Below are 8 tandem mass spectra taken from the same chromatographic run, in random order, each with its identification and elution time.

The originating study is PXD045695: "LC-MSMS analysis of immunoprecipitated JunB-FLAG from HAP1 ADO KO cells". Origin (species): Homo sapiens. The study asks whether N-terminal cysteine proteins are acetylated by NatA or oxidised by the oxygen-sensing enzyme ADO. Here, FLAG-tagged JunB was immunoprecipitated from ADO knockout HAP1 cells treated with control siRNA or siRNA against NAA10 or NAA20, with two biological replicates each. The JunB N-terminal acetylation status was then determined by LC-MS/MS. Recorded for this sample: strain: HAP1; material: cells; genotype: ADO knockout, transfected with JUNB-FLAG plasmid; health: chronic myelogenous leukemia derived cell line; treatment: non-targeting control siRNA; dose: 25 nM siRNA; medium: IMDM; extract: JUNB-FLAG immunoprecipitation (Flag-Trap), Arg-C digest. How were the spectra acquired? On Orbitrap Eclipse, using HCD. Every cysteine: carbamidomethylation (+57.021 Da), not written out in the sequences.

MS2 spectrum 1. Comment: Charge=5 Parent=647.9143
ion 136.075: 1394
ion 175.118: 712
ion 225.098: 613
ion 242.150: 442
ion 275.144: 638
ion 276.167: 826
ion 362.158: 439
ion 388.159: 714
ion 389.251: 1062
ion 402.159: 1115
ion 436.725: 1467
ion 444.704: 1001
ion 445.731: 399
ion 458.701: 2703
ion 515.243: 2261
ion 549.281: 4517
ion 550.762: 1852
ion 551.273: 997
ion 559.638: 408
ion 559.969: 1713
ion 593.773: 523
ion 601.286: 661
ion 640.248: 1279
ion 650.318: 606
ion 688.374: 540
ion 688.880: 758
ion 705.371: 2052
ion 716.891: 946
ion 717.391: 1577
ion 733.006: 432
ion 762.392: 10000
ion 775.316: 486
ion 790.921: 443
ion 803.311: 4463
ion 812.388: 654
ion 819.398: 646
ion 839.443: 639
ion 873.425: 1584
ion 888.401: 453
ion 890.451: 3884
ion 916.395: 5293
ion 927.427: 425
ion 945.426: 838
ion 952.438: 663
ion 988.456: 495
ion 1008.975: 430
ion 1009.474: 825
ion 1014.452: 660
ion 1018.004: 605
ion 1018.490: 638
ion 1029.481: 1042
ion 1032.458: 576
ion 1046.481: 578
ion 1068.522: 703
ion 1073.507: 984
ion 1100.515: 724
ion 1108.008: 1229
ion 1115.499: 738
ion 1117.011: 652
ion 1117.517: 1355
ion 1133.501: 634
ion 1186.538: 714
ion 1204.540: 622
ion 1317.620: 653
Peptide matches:
1. SHHDYYIIATSDGTREGLESLQGGVCLTR	99%
Labelled peaks:
ion 136.075: 1394 imm Y
ion 175.118: 712 y1
ion 225.098: 613 b2
ion 242.150: 442 int(LQ)
ion 275.144: 638 y4++
ion 276.167: 826 y2
ion 362.158: 439 b3
ion 388.159: 714 unassigned
ion 389.251: 1062 y3
ion 402.159: 1115 b6++
ion 436.725: 1467 y8-H2O++
ion 444.704: 1001 unassigned
ion 445.731: 399 y8++
ion 458.701: 2703 b7++
ion 515.243: 2261 b8++
ion 549.281: 4517 y4
ion 550.762: 1852 b9++
ion 551.273: 997 unassigned
ion 559.638: 408 unassigned
ion 559.969: 1713 unassigned
ion 593.773: 523 unassigned
ion 601.286: 661 b10++
ion 640.248: 1279 b5
ion 650.318: 606 unassigned
ion 688.374: 540 unassigned
ion 688.880: 758 unassigned
ion 705.371: 2052 y6
ion 716.891: 946 unassigned
ion 717.391: 1577 unassigned
ion 733.006: 432 unassigned
ion 762.392: 10000 y7
ion 775.316: 486 a6
ion 790.921: 443 unassigned
ion 803.311: 4463 b6
ion 812.388: 654 unassigned
ion 819.398: 646 unassigned
ion 839.443: 639 unassigned
ion 873.425: 1584 y8-NH3
ion 888.401: 453 a7
ion 890.451: 3884 y8
ion 916.395: 5293 b7
ion 927.427: 425 unassigned
ion 945.426: 838 unassigned
ion 952.438: 663 b17++
ion 988.456: 495 unassigned
ion 1008.975: 430 b18++
ion 1009.474: 825 y19-NH3++
ion 1014.452: 660 unassigned
ion 1018.004: 605 y19++
ion 1018.490: 638 unassigned
ion 1029.481: 1042 b8
ion 1032.458: 576 unassigned
ion 1046.481: 578 unassigned
ion 1068.522: 703 y20++
ion 1073.507: 984 unassigned
ion 1100.515: 724 b9
ion 1108.008: 1229 b20-H2O++
ion 1115.499: 738 unassigned
ion 1117.011: 652 b20++
ion 1117.517: 1355 b20++ isotope
ion 1133.501: 634 unassigned
ion 1186.538: 714 unassigned
ion 1204.540: 622 unassigned
ion 1317.620: 653 unassigned
RT: 52.4 min

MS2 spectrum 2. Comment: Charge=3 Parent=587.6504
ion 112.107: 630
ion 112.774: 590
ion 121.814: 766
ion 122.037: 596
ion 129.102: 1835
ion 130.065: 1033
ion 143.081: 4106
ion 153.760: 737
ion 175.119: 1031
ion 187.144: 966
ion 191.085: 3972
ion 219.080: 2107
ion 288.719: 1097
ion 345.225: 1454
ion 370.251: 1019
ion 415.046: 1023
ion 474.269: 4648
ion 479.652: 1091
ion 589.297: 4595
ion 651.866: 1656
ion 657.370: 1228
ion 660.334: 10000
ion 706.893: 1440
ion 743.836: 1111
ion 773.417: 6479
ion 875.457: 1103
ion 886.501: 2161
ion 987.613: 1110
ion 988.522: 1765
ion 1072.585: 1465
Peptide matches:
1. SMLQKTWLLADEGLR	99%
Labelled peaks:
ion 112.107: 630 unassigned
ion 112.774: 590 unassigned
ion 121.814: 766 unassigned
ion 122.037: 596 unassigned
ion 129.102: 1835 unassigned
ion 130.065: 1033 unassigned
ion 143.081: 4106 unassigned
ion 153.760: 737 unassigned
ion 175.119: 1031 y1
ion 187.144: 966 unassigned
ion 191.085: 3972 a2
ion 219.080: 2107 b2
ion 288.719: 1097 unassigned
ion 345.225: 1454 y3
ion 370.251: 1019 unassigned
ion 415.046: 1023 unassigned
ion 474.269: 4648 y4
ion 479.652: 1091 unassigned
ion 589.297: 4595 y5
ion 651.866: 1656 unassigned
ion 657.370: 1228 unassigned
ion 660.334: 10000 y6
ion 706.893: 1440 unassigned
ion 743.836: 1111 unassigned
ion 773.417: 6479 y7
ion 875.457: 1103 unassigned
ion 886.501: 2161 y8
ion 987.613: 1110 unassigned
ion 988.522: 1765 b8
ion 1072.585: 1465 y9
RT: 58.8 min

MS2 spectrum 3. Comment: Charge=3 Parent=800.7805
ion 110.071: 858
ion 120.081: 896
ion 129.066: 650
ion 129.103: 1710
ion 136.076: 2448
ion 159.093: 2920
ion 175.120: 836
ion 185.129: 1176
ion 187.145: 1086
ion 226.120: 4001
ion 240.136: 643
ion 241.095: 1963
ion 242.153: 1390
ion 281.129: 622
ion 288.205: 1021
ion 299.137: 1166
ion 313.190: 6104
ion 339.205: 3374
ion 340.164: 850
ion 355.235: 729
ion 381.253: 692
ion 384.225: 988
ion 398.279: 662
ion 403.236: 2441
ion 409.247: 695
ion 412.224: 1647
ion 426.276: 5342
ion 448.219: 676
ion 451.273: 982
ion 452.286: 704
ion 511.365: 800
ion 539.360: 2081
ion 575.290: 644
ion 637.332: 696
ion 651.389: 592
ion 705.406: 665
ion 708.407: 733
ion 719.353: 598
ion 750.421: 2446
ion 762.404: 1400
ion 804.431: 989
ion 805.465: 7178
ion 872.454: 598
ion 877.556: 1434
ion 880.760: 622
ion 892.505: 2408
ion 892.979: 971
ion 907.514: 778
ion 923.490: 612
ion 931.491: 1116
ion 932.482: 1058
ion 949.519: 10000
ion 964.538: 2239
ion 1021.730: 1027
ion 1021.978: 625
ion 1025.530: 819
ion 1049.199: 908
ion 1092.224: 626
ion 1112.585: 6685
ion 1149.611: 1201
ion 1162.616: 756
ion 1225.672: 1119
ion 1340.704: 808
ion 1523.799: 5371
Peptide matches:
1. ALQILPQIPSNLYGSPGSIYIR	99%
Labelled peaks:
ion 110.071: 858 unassigned
ion 120.081: 896 unassigned
ion 129.066: 650 unassigned
ion 129.103: 1710 unassigned
ion 136.076: 2448 imm Y
ion 159.093: 2920 unassigned
ion 175.120: 836 y1
ion 185.129: 1176 b2
ion 187.145: 1086 unassigned
ion 226.120: 4001 int(PQ)
ion 240.136: 643 unassigned
ion 241.095: 1963 unassigned
ion 242.153: 1390 int(LQ)
ion 281.129: 622 int(PSN-H2O)
ion 288.205: 1021 y2
ion 299.137: 1166 int(PSN)
ion 313.190: 6104 b3
ion 339.205: 3374 int(LPQ)
ion 340.164: 850 unassigned
ion 355.235: 729 int(LQI)
ion 381.253: 692 unassigned
ion 384.225: 988 unassigned
ion 398.279: 662 a4
ion 403.236: 2441 y7++
ion 409.247: 695 b4-NH3
ion 412.224: 1647 int(IPSN)
ion 426.276: 5342 b4
ion 448.219: 676 unassigned
ion 451.273: 982 y3
ion 452.286: 704 unassigned
ion 511.365: 800 a5
ion 539.360: 2081 b5
ion 575.290: 644 int(PSNLY)
ion 637.332: 696 int(PQIPSN)
ion 651.389: 592 y5
ion 705.406: 665 unassigned
ion 708.407: 733 y6
ion 719.353: 598 unassigned
ion 750.421: 2446 unassigned
ion 762.404: 1400 y14++
ion 804.431: 989 unassigned
ion 805.465: 7178 y7
ion 872.454: 598 unassigned
ion 877.556: 1434 b8
ion 880.760: 622 unassigned
ion 892.505: 2408 y8
ion 892.979: 971 unassigned
ion 907.514: 778 unassigned
ion 923.490: 612 unassigned
ion 931.491: 1116 y17++
ion 932.482: 1058 y9-NH3
ion 949.519: 10000 y9
ion 964.538: 2239 unassigned
ion 1021.730: 1027 unassigned
ion 1021.978: 625 unassigned
ion 1025.530: 819 unassigned
ion 1049.199: 908 unassigned
ion 1092.224: 626 unassigned
ion 1112.585: 6685 y10
ion 1149.611: 1201 unassigned
ion 1162.616: 756 unassigned
ion 1225.672: 1119 y11
ion 1340.704: 808 unassigned
ion 1523.799: 5371 y14
RT: 66.5 min

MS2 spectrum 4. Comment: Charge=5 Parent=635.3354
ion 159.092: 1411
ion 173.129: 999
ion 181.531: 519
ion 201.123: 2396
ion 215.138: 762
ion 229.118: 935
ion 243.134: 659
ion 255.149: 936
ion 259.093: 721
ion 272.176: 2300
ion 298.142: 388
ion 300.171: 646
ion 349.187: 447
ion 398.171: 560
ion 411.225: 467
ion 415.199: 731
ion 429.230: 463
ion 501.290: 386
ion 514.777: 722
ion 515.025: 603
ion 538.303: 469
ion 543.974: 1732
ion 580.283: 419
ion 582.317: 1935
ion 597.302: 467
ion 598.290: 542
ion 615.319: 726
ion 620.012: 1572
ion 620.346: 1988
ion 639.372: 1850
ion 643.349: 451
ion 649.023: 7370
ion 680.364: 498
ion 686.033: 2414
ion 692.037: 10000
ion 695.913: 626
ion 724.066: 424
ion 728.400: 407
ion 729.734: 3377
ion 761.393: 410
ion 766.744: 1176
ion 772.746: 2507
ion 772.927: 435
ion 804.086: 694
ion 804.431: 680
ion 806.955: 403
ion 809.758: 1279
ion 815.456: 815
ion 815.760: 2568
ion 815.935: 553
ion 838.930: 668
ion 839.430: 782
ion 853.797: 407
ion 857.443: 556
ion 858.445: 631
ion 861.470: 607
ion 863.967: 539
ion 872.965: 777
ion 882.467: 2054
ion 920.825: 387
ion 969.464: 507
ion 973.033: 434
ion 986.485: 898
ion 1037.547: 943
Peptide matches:
1. WIDISLEEIESIDQEIKILRERDSSR	99%
Labelled peaks:
ion 159.092: 1411 imm W
ion 173.129: 999 int(IS-CO)
ion 181.531: 519 unassigned
ion 201.123: 2396 int(IS)
ion 215.138: 762 int(LE-CO)
ion 229.118: 935 int(ID)
ion 243.134: 659 int(LE)
ion 255.149: 936 unassigned
ion 259.093: 721 int(EE)
ion 272.176: 2300 a2
ion 298.142: 388 unassigned
ion 300.171: 646 b2
ion 349.187: 447 y3
ion 398.171: 560 unassigned
ion 411.225: 467 unassigned
ion 415.199: 731 b3
ion 429.230: 463 unassigned
ion 501.290: 386 y12+++
ion 514.777: 722 unassigned
ion 515.025: 603 unassigned
ion 538.303: 469 unassigned
ion 543.974: 1732 y13+++
ion 580.283: 419 unassigned
ion 582.317: 1935 y14+++
ion 597.302: 467 b5-H2O
ion 598.290: 542 unassigned
ion 615.319: 726 b5
ion 620.012: 1572 y15+++
ion 620.346: 1988 y15+++ isotope
ion 639.372: 1850 unassigned
ion 643.349: 451 unassigned
ion 649.023: 7370 y16+++
ion 680.364: 498 unassigned
ion 686.033: 2414 unassigned
ion 692.037: 10000 y17+++
ion 695.913: 626 unassigned
ion 724.066: 424 unassigned
ion 728.400: 407 b6
ion 729.734: 3377 y18+++
ion 761.393: 410 unassigned
ion 766.744: 1176 unassigned
ion 772.746: 2507 y19+++
ion 772.927: 435 unassigned
ion 804.086: 694 unassigned
ion 804.431: 680 unassigned
ion 806.955: 403 unassigned
ion 809.758: 1279 unassigned
ion 815.456: 815 y13++
ion 815.760: 2568 y20+++
ion 815.935: 553 unassigned
ion 838.930: 668 unassigned
ion 839.430: 782 b7-H2O
ion 853.797: 407 unassigned
ion 857.443: 556 b7
ion 858.445: 631 unassigned
ion 861.470: 607 unassigned
ion 863.967: 539 y14-H2O++
ion 872.965: 777 y14++
ion 882.467: 2054 y22+++
ion 920.825: 387 unassigned
ion 969.464: 507 unassigned
ion 973.033: 434 y16++
ion 986.485: 898 b8
ion 1037.547: 943 y17++
RT: 65.6 min

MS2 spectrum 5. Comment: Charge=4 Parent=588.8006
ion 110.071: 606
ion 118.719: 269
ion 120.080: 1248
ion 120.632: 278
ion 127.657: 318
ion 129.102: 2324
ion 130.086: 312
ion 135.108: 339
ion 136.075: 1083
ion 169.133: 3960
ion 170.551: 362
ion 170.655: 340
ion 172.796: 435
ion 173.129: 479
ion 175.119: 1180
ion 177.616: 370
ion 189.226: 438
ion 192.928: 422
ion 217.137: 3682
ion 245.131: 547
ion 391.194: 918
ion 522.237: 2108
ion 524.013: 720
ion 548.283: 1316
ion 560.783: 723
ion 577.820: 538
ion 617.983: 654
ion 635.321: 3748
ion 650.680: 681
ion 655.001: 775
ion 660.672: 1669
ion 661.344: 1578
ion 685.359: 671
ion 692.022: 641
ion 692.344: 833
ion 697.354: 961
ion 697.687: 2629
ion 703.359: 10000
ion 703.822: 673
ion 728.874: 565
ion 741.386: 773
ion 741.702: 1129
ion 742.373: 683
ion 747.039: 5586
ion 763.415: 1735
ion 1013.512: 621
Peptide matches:
1. LMQQLREKDDANFKLMSER	99%
Labelled peaks:
ion 110.071: 606 unassigned
ion 118.719: 269 unassigned
ion 120.080: 1248 imm F
ion 120.632: 278 unassigned
ion 127.657: 318 unassigned
ion 129.102: 2324 unassigned
ion 130.086: 312 unassigned
ion 135.108: 339 unassigned
ion 136.075: 1083 unassigned
ion 169.133: 3960 unassigned
ion 170.551: 362 unassigned
ion 170.655: 340 unassigned
ion 172.796: 435 unassigned
ion 173.129: 479 unassigned
ion 175.119: 1180 y1
ion 177.616: 370 unassigned
ion 189.226: 438 unassigned
ion 192.928: 422 unassigned
ion 217.137: 3682 a2
ion 245.131: 547 b2
ion 391.194: 918 y3
ion 522.237: 2108 y4
ion 524.013: 720 unassigned
ion 548.283: 1316 y9++
ion 560.783: 723 unassigned
ion 577.820: 538 unassigned
ion 617.983: 654 y15+++
ion 635.321: 3748 y5
ion 650.680: 681 unassigned
ion 655.001: 775 unassigned
ion 660.672: 1669 y16+++
ion 661.344: 1578 unassigned
ion 685.359: 671 unassigned
ion 692.022: 641 unassigned
ion 692.344: 833 unassigned
ion 697.354: 961 unassigned
ion 697.687: 2629 unassigned
ion 703.359: 10000 y17+++
ion 703.822: 673 unassigned
ion 728.874: 565 unassigned
ion 741.386: 773 unassigned
ion 741.702: 1129 unassigned
ion 742.373: 683 unassigned
ion 747.039: 5586 y18+++
ion 763.415: 1735 y6
ion 1013.512: 621 unassigned
RT: 36.0 min

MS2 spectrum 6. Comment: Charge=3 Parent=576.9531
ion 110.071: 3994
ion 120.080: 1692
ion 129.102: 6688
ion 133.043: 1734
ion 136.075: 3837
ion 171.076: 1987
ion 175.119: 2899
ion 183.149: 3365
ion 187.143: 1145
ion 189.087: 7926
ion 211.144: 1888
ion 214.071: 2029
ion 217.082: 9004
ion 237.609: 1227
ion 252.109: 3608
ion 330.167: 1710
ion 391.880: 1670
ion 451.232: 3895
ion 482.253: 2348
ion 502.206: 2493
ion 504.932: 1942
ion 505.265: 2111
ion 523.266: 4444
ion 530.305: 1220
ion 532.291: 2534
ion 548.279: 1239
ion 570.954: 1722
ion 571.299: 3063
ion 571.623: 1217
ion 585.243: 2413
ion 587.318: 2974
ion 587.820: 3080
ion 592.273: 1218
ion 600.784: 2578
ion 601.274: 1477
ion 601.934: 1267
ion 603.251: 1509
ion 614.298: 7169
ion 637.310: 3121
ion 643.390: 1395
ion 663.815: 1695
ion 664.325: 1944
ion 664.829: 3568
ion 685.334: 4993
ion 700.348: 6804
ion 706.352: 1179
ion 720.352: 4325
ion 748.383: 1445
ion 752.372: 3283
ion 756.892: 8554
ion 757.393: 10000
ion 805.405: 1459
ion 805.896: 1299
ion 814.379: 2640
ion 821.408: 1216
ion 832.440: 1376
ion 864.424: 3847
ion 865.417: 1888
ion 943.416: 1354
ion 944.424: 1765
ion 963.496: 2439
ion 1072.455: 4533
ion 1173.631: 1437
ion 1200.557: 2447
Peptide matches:
1. SELAKKEEEAYFER	99%
Labelled peaks:
ion 110.071: 3994 unassigned
ion 120.080: 1692 imm F
ion 129.102: 6688 unassigned
ion 133.043: 1734 unassigned
ion 136.075: 3837 imm Y
ion 171.076: 1987 unassigned
ion 175.119: 2899 y1
ion 183.149: 3365 unassigned
ion 187.143: 1145 unassigned
ion 189.087: 7926 a2
ion 211.144: 1888 unassigned
ion 214.071: 2029 unassigned
ion 217.082: 9004 b2
ion 237.609: 1227 unassigned
ion 252.109: 3608 unassigned
ion 330.167: 1710 b3
ion 391.880: 1670 unassigned
ion 451.232: 3895 y3
ion 482.253: 2348 unassigned
ion 502.206: 2493 unassigned
ion 504.932: 1942 y12+++
ion 505.265: 2111 y12+++ isotope
ion 523.266: 4444 unassigned
ion 530.305: 1220 unassigned
ion 532.291: 2534 unassigned
ion 548.279: 1239 unassigned
ion 570.954: 1722 precursor-H2O+++
ion 571.299: 3063 unassigned
ion 571.623: 1217 unassigned
ion 585.243: 2413 unassigned
ion 587.318: 2974 unassigned
ion 587.820: 3080 unassigned
ion 592.273: 1218 y9-NH3++
ion 600.784: 2578 y9++
ion 601.274: 1477 unassigned
ion 601.934: 1267 unassigned
ion 603.251: 1509 unassigned
ion 614.298: 7169 y4
ion 637.310: 3121 unassigned
ion 643.390: 1395 unassigned
ion 663.815: 1695 unassigned
ion 664.325: 1944 unassigned
ion 664.829: 3568 y10++
ion 685.334: 4993 y5
ion 700.348: 6804 y11++
ion 706.352: 1179 unassigned
ion 720.352: 4325 unassigned
ion 748.383: 1445 y12-NH3++
ion 752.372: 3283 unassigned
ion 756.892: 8554 y12++
ion 757.393: 10000 y12++ isotope
ion 805.405: 1459 unassigned
ion 805.896: 1299 unassigned
ion 814.379: 2640 y6
ion 821.408: 1216 y13++
ion 832.440: 1376 unassigned
ion 864.424: 3847 unassigned
ion 865.417: 1888 unassigned
ion 943.416: 1354 y7
ion 944.424: 1765 unassigned
ion 963.496: 2439 unassigned
ion 1072.455: 4533 y8
ion 1173.631: 1437 unassigned
ion 1200.557: 2447 y9
RT: 28.3 min

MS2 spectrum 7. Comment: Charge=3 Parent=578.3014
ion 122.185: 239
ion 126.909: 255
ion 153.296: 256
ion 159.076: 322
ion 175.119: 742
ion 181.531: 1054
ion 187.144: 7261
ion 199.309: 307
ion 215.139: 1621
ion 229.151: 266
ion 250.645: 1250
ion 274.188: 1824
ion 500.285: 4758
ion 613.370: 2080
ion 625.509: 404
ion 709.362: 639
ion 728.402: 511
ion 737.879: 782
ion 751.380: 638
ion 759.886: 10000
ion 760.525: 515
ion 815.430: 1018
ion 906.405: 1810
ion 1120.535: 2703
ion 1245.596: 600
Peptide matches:
1. TITVRDTMSDLPEVR	99%
Labelled peaks:
ion 122.185: 239 unassigned
ion 126.909: 255 unassigned
ion 153.296: 256 unassigned
ion 159.076: 322 unassigned
ion 175.119: 742 y1
ion 181.531: 1054 unassigned
ion 187.144: 7261 a2
ion 199.309: 307 unassigned
ion 215.139: 1621 b2
ion 229.151: 266 unassigned
ion 250.645: 1250 y4++
ion 274.188: 1824 y2
ion 500.285: 4758 y4
ion 613.370: 2080 y5
ion 625.509: 404 unassigned
ion 709.362: 639 y12++
ion 728.402: 511 y6
ion 737.879: 782 unassigned
ion 751.380: 638 unassigned
ion 759.886: 10000 y13++
ion 760.525: 515 unassigned
ion 815.430: 1018 y7
ion 906.405: 1810 unassigned
ion 1120.535: 2703 b10
ion 1245.596: 600 unassigned
RT: 46.0 min

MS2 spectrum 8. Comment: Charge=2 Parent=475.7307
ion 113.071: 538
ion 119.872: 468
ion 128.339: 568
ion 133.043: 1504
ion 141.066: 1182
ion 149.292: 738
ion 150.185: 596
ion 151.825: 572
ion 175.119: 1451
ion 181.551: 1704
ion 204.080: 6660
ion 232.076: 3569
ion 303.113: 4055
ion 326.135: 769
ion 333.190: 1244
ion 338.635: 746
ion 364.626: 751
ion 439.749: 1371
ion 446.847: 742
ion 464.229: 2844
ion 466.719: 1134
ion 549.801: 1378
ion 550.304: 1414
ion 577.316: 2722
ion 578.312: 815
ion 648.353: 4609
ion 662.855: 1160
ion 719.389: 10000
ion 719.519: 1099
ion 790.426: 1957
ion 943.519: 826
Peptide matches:
1. CAAALMASR	99%
Labelled peaks:
ion 113.071: 538 unassigned
ion 119.872: 468 unassigned
ion 128.339: 568 unassigned
ion 133.043: 1504 a1
ion 141.066: 1182 unassigned
ion 149.292: 738 unassigned
ion 150.185: 596 unassigned
ion 151.825: 572 unassigned
ion 175.119: 1451 y1
ion 181.551: 1704 unassigned
ion 204.080: 6660 a2
ion 232.076: 3569 b2
ion 303.113: 4055 b3
ion 326.135: 769 unassigned
ion 333.190: 1244 y3
ion 338.635: 746 unassigned
ion 364.626: 751 unassigned
ion 439.749: 1371 unassigned
ion 446.847: 742 unassigned
ion 464.229: 2844 y4
ion 466.719: 1134 unassigned
ion 549.801: 1378 unassigned
ion 550.304: 1414 unassigned
ion 577.316: 2722 y5
ion 578.312: 815 unassigned
ion 648.353: 4609 y6
ion 662.855: 1160 unassigned
ion 719.389: 10000 y7
ion 719.519: 1099 unassigned
ion 790.426: 1957 y8
ion 943.519: 826 unassigned
RT: 24.7 min